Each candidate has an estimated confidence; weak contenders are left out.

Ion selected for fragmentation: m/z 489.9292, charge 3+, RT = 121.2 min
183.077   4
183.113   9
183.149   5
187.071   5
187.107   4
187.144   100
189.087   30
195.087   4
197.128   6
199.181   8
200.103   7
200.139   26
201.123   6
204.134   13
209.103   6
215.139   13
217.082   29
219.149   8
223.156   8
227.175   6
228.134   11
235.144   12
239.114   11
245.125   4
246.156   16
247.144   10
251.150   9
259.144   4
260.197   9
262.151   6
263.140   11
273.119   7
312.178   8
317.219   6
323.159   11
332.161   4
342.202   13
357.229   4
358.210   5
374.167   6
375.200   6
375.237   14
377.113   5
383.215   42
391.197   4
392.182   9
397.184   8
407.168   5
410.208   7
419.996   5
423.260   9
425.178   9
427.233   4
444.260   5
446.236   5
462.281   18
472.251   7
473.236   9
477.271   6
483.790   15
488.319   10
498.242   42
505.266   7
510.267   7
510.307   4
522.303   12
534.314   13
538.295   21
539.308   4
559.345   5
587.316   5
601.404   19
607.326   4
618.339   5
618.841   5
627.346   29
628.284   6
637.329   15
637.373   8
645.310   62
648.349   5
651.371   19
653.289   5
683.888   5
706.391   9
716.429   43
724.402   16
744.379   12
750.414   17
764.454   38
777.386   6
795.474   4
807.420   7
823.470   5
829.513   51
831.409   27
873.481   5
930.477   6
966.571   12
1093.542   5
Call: KFVYVSVFDAHR
Posterior probability: 99%
Formula: C70H102N18O17 | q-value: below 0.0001 | Protein's organism: Chlorobaculum tepidum | Precursor neutral mass: 1466.766 Da | Residues the ladder does not order: K1-V3, H11-R12
Labelled peaks: y2 312.178; y3 383.215; y4 498.242; y5 645.310; y5^2 323.159; y6 744.379; y7 831.409; y8 930.477; y9 1093.542; b3 375.237; b5 637.373; b6 724.402; b7 823.470; y5-NH3 628.284; b2-NH3 259.144; b3-H2O 357.229; b3-NH3 358.210; b6-H2O 706.391; a7 795.474; internal FVY 410.208
Probably co-isolated: TLGETHLDIIISR (3+), giving b2 215.139; y2 262.151; y4 488.319; y5 601.404; y6 716.429; y7 829.513; y8 966.571

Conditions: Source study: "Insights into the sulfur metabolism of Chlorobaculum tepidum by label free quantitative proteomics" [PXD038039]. The sample was sourced from Chlorobaculum tepidum TLS. Experimental condition: material: whole cell lysate; time: 20 hours post incubation. Digested with trypsin. Fragmentation | HCD.